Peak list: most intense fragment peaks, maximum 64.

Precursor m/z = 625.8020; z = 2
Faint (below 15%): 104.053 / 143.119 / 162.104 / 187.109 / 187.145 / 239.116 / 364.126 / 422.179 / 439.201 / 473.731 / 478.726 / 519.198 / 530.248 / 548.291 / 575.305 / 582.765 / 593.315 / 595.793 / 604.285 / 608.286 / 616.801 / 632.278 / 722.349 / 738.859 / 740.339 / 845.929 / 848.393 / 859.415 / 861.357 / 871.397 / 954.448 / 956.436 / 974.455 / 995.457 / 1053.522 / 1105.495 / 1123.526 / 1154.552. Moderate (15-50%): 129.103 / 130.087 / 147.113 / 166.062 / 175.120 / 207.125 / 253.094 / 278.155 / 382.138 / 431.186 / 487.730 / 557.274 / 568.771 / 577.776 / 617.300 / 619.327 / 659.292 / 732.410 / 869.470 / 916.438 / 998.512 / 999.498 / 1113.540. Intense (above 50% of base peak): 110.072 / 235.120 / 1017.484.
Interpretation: HDEHLALMER
Confidence: 0.99
Alternatives: -
Modified residues: none
Precursor mass error: +1.7 ppm
Matched intensity: 31%
Bonds covered: 7 of 9
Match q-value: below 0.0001
Protein match: PhoH-like protein (SAMN02745219_00054, A0A1M6A8M2)
Peak annotations:
mz,ion
104.05,imm. M
110.07,imm. H
175.12,y1
253.09,b2
364.13,b3-H2O
382.14,b3
519.20,b4
548.29,y4
557.27,y9^2
604.29,a5
616.80,parent-H2O^2
619.33,y5
632.28,b5
732.41,y6
869.47,y7
998.51,y8
1113.54,y9

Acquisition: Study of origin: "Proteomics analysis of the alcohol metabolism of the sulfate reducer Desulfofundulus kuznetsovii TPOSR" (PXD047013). Organism: Desulfofundulus sp. TPOSR. The study asks which enzymes a newly isolated thermophilic sulfate reducer uses to oxidise methanol, since its methyl transferase operon is incomplete. Cells were grown with sulfate and methanol, ethanol or lactate as electron donor, in medium with or without cobalt and vitamin B12, and whole-cell proteomes were compared by label-free quantification. Experimental condition: strain: TPOSR (DSM 110707); genome: GCF_011393055.1; material: cells; treatment: lactate (20 mM) as electron donor; time: mid-exponential phase. For digestion, trypsin was used. Mass spectrometer Orbitrap Exploris 480, fragmentation HCD.